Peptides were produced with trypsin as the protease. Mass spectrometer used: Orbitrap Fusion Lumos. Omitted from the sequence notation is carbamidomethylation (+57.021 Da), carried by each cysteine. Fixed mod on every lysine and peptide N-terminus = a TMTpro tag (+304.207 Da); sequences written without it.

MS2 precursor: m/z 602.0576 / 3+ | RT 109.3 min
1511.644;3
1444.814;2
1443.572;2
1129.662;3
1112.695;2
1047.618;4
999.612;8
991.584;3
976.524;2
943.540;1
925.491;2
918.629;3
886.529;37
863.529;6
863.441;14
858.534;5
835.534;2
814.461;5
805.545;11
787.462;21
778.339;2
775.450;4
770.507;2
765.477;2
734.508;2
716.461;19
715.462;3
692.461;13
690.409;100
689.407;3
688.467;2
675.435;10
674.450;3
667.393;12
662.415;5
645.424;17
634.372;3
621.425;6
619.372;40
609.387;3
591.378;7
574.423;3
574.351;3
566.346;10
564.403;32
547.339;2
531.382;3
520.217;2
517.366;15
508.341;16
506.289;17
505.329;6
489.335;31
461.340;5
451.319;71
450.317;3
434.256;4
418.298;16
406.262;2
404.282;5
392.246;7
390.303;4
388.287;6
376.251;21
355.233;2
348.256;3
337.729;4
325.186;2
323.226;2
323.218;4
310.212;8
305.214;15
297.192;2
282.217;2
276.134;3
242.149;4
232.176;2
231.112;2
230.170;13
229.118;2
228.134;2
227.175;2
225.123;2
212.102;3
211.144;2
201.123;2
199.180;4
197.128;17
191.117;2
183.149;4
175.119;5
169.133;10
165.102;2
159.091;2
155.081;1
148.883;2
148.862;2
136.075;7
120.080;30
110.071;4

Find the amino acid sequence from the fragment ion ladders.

For precursor m/z 602.0576 and charge 3+: neutral mass 1803.151 Da.

Series: y; read from: C-terminus; start: water plus a proton (19.018):
y1 451.319: +432.301 = K(+304.21)
y2 564.403: +113.084 = L/I
y3 692.461: +128.058 = Q
y4 805.545: +113.084 = L/I
y5 918.629: +113.084 = L/I
The last y ion falls 885.53 short of MH+, which corresponds to a gap (residues unknown)

With a proton (1.007) as the starting point, the b ladder from the N-terminus reads:
b1 392.246: +391.239 = S with the terminal +304.21
b2 506.289: +114.043 = N
b3 619.372: +113.083 = L/I
b4 690.409: +71.037 = A
b5 787.462: +97.053 = P
b6 886.529: +99.067 = V
b7 999.612: +113.083 = L/I
b8 1112.695: +113.083 = L/I
Beyond the last b ion, up to the whole peptide (MH+, less water): 673.45 = a gap (residues unknown)

SNLAPVILQLK, calculated mass 1803.148 Da, is the peptide that was matched. These steps cannot tell L from I.

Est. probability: 99%
Ion assignments: 451.319 = y1 | 564.403 = y2 | 692.461 = y3 | 805.545 = y4 | 918.629 = y5 | 392.246 = b1 | 506.289 = b2 | 619.372 = b3 | 690.409 = b4 | 787.462 = b5 | 886.529 = b6 | 999.612 = b7 | 1112.695 = b8 | 674.450 = y3-H2O | 675.435 = y3-NH3 | 591.378 = a3 | 662.415 = a4 | 858.534 = a6 | 169.133 = internal PV-CO | 197.128 = internal PV | 199.180 = internal IL-CO | 227.175 = internal IL | 228.134 = internal NL | 242.149 = internal LQ | 310.212 = internal PVI | 355.233 = internal ILQ | 305.214 = tag ion
Likely interfering peptide: LVQAFQFTDK, charge 3, m/z 602.35; its peaks: 517.366 = b2 | 566.346 = y2 | 645.424 = b3 | 667.393 = y3 | 716.461 = b4 | 814.461 = y4 | 863.529 = b5 | 991.584 = b6